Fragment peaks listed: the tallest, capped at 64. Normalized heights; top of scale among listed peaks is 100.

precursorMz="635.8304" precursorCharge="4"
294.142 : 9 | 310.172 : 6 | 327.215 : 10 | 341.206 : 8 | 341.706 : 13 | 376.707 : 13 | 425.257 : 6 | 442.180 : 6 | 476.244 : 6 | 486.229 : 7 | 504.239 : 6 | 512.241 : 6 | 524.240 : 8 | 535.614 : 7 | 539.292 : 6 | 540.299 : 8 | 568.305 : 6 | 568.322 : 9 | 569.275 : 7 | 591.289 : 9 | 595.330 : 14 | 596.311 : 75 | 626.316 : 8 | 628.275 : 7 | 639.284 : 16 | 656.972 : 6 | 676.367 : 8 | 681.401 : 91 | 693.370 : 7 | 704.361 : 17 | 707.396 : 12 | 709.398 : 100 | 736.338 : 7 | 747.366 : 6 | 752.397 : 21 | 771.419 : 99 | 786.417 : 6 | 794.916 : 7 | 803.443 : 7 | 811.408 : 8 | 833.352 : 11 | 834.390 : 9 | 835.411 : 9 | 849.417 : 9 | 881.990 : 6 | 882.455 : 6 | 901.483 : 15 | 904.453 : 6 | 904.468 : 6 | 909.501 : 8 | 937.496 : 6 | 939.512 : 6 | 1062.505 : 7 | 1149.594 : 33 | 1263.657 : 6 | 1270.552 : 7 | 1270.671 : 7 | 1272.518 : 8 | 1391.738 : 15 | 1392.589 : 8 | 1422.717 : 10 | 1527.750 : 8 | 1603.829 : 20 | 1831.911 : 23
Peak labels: [(909.501, "y8"), (568.305, "y10(2+) +EP"), (1263.657, "y12 +GA"), (596.311, "b5"), (752.397, "b6 +R"), (376.707, "b6(2+)")]
Peptide: VYAVYRGPEELGAEPESPPRAPR (low, 60%) or other (low, 40%)

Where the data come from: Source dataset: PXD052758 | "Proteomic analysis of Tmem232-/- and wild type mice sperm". Sample: Mus musculus. Sample details: material: sperm from caudal epididymis; time: 8 weeks old; multiplexed genotypes: Tmem232 knockout and wild type. The proteins underwent trypsin digestion. Source instrument: timsTOF Pro. Multiply charged fragments may be listed at their singly charged m/z, since the data were charge-deconvoluted.